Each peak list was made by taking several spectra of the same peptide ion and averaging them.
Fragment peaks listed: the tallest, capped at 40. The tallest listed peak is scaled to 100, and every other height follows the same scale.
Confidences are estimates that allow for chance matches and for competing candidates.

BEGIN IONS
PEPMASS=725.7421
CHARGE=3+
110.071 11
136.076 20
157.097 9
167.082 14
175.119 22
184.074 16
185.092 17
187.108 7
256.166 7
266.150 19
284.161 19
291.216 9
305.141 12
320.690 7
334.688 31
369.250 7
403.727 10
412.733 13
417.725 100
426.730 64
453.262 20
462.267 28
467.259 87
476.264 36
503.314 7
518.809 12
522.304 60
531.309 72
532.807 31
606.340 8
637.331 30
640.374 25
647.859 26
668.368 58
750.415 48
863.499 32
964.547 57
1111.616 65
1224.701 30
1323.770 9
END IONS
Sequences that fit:
  [iTRAQ4plex]-C[Carbamidomethyl]IIHPSVIFTILDAYLR [99%]
PTMs: an iTRAQ 4-plex tag on the N-terminus and carbamidomethylation on C1
Calculated monoisotopic mass: 2174.2044 Da
Matched intensity: 89%
Backbone bonds with an ion: 12 of 16
Matched peaks: immonium H (110.071); immonium Y (136.076); internal PS-CO (157.097); internal PS-H2O (167.082); y1 (175.119); internal PS (185.092); internal SV (187.108); internal PSV-H2O (266.150); internal PSV (284.161); b1 (305.141); b4++ (334.688); b6-H2O++ (417.725); b6++ (426.730); b7-H2O++ (467.259); b7++ (476.264); a3 (503.314); y4 (522.304); b3 (531.309); b8++ (532.807); b9++ (606.340); y5 (637.331); a4 (640.374); b10-H2O++ (647.859); b4 (668.368); y6 (750.415); y7 (863.499); y8 (964.547); y9 (1111.616); y10 (1224.701); y11 (1323.770)

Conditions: The sample comes from Plasmodium falciparum. Fragmentation = HCD.